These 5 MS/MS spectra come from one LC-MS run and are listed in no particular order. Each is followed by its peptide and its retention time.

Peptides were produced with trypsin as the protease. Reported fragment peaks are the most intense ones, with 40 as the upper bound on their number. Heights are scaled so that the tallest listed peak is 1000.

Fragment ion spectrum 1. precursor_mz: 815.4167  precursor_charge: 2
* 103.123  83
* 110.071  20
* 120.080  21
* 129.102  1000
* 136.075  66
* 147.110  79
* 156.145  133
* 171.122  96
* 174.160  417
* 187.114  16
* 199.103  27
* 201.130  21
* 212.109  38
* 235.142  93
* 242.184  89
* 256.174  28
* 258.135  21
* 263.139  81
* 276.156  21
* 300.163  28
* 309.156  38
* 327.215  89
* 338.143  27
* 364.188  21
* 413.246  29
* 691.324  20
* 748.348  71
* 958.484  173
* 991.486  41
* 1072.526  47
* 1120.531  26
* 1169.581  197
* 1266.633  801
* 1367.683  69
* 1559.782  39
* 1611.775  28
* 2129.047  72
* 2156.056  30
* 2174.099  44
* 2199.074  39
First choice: YVTPPNPLGGQTEEK - fairly confident, 90%
Assignments: y(1)-H2O+ (129.102); y(12)+ (1266.633); y(11)+ (1169.581); y(9)+ (958.484); a(2)+ (235.142); b(2)+ (263.139); y(1)+ (147.110); y(7)+ (748.348); y(13)+ (1367.683); imm(Y) (136.075); y(10)+ (1072.526); internal PPN (309.156); b(3)+ (364.188); y(2)+ (276.156); y(6)+ (691.324)
RT (min): 24.6

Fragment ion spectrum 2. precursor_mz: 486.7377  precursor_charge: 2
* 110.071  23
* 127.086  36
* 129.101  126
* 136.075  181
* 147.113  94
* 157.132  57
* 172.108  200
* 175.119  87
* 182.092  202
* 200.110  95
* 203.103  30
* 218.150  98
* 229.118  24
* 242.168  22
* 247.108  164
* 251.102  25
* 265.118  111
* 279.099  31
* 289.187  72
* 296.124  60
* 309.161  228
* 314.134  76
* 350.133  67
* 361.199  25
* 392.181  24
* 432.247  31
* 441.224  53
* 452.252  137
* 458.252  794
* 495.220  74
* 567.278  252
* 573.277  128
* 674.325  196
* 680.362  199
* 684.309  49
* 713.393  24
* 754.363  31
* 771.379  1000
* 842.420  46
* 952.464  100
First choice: EYLDYAAK - confident, 99%
Assignments: y(5)+ (567.278); y(6)+ (680.362); imm(Y) (136.075); y(4)+ (452.252); y(1)-H2O+ (129.101); a(2)+ (265.118); y(2)+ (218.150); y(1)+ (147.113); y(3)+ (289.187); internal DYA (350.133); internal YLD (392.181)
RT (min): 12.3

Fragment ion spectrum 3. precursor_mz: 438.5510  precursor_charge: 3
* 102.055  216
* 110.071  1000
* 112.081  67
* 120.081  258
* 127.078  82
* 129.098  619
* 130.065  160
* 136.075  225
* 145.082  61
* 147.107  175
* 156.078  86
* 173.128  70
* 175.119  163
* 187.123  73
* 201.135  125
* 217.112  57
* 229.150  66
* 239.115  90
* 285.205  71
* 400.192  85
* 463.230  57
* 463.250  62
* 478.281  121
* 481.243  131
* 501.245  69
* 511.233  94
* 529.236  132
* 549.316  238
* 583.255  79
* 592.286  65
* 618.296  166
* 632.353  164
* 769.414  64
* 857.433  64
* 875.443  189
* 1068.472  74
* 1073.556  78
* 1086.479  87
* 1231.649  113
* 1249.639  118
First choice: HTLEHM[+15.9949]AGVFR - confident, 99%
Assignments: imm(H) (110.071); imm(F) (120.081); y(5)+ (549.316); imm(E) (102.055); b(5)+ (618.296); y(6)-CH4SO+ (632.353); y(1)+ (175.119); b(4)+ (481.243); y(4)+ (478.281); b(2)+ (239.115); y(7)-CH4SO+ (769.414); b(4)-H2O+ (463.230)
RT (min): 6.1

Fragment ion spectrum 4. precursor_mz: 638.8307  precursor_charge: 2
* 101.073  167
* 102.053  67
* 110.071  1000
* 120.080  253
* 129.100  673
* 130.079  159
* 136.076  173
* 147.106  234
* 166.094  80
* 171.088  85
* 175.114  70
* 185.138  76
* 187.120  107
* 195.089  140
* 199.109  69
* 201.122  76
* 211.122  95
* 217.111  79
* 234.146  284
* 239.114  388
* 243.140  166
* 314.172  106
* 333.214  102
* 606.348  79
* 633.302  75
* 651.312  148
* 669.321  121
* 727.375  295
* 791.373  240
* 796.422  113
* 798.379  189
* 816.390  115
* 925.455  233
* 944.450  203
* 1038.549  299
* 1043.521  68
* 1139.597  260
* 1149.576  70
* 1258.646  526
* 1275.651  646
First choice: HTIESTFQVSK - confident, 99%
Assignments: imm(H) (110.071); b(2)+ (239.114); y(9)+ (1038.549); y(2)+ (234.146); y(10)+ (1139.597); imm(F) (120.080); b(8)+ (944.450); b(7)-H2O+ (798.379); b(6)-H2O+ (651.312); b(6)+ (669.321); b(7)+ (816.390); y(7)+ (796.422); y(3)+ (333.214); a(2)+ (211.122); b(9)+ (1043.521)
RT (min): 9.2

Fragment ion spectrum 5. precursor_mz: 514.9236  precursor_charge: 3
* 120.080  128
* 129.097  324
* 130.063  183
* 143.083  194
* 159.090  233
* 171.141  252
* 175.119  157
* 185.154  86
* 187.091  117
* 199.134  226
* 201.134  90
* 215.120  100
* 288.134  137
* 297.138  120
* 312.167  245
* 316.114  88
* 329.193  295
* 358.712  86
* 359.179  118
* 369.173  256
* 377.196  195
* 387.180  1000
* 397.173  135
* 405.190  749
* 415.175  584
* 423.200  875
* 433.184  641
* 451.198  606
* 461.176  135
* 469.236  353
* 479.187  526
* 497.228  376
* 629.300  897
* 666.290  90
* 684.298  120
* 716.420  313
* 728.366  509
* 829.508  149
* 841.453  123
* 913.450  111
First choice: EDAVTWLVDGQPGR - confident, 99%
Assignments: y(6)+ (629.300); y(7)+ (728.366); y(3)+ (329.193); y(3)-NH3+ (312.167); imm(W) (159.090); y(1)+ (175.119); b(4)-H2O+ (397.173); y(8)+ (841.453); b(6)-H2O+ (684.298); b(3)+ (316.114)
RT (min): 49.1